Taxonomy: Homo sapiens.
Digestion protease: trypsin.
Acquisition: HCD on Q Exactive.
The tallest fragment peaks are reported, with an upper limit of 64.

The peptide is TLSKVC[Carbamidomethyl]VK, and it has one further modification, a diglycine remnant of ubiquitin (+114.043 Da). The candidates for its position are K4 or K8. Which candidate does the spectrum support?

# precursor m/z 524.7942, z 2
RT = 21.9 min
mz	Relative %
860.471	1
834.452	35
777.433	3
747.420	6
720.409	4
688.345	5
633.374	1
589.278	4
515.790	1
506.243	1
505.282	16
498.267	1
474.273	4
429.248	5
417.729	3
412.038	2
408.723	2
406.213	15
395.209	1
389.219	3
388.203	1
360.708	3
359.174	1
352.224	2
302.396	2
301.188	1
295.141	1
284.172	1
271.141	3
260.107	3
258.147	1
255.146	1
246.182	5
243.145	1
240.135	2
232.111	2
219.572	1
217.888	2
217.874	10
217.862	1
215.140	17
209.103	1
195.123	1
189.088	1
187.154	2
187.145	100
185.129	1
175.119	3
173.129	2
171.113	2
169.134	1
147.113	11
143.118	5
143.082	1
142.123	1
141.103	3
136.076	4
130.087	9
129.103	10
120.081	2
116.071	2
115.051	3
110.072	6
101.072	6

With the modification on K4 there is a fit to y1 at 147.113, y3 at 406.213 and y4 at 505.282; with it on K8 there is not. The modification resides on K4; written in full, TLSK[GG]VC[Carbamidomethyl]VK.

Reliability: 99%
What each peak is: y1-H2O (129.103), y1-NH3 (130.087), y1 (147.113), a2 (187.145), b2 (215.140), internal VC[Carbamidomethyl]-CO (232.111), y2 (246.182), internal VC[Carbamidomethyl] (260.107), internal VC[Carbamidomethyl]V (359.174), y3-H2O (388.203), y3 (406.213), y6-H2O++ (408.723), y6++ (417.729), internal SK[GG]V (429.248), y7++ (474.273), y4 (505.282), precursor-H2O++ (515.790), internal SK[GG]VC[Carbamidomethyl] (589.278), y5 (747.420), y6 (834.452)